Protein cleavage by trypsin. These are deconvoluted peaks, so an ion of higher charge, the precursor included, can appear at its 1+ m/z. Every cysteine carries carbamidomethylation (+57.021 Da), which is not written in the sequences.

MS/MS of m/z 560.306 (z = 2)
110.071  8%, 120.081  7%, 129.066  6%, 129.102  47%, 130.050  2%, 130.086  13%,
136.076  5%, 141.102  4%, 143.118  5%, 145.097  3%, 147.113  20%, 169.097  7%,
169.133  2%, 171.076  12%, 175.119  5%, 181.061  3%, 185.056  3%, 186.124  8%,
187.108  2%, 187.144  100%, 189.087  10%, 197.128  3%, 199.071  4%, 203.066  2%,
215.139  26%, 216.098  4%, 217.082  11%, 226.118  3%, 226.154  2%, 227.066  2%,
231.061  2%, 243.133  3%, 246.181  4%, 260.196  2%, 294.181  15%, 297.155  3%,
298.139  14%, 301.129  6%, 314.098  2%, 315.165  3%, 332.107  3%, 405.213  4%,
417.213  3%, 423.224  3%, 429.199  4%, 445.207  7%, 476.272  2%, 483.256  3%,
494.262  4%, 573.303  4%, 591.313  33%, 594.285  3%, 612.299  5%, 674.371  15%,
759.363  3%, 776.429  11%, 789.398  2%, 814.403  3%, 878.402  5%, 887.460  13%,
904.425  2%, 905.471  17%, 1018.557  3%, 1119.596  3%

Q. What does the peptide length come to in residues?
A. A total of 10 residues.

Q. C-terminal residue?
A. Lysine, K.

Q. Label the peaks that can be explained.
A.
  147.11 y1 +K
  294.18 y2 +F
  423.22 y3 +E
  494.26 y4 +A
  591.31 y5 +P
  776.43 y7 +GK
  905.47 y8 +E
  1018.56 y9 +L
  215.14 b2 +TL
  129.10 y1-H2O
  130.09 y1-NH3
  405.21 y3-H2O
  573.30 y5-H2O
  887.46 y8-H2O
  197.13 b2-H2O
  187.14 a2
  1119.60 prec
  141.10 int(PA-CO)
  169.10 int(PA)
  186.12 int(GK)
  226.15 int(KP)
  243.13 int(LE)
  297.16 int(EGK-H2O)
  298.14 int(PAE)
  315.17 int(EGK)
  445.21 int(PAEF)
  120.08 immonium F

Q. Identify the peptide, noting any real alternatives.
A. TLEGKPAEFK
Match probability: 99%
Alternative assignments: none

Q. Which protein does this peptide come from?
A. Protein Rae1 (LOC118277364, A0A9R0DG54, Spodoptera frugiperda), residues 176 to 185 (not unique: other genes encoding it, 2).

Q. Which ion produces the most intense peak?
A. m/z 187.144 is due to a2, that is, the first 2 residues (TL), charge 1+, minus CO.

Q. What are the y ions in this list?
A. y1, y2, y3, y4, y5, y7, y8 and y9.

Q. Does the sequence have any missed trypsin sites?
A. No missed cleavages.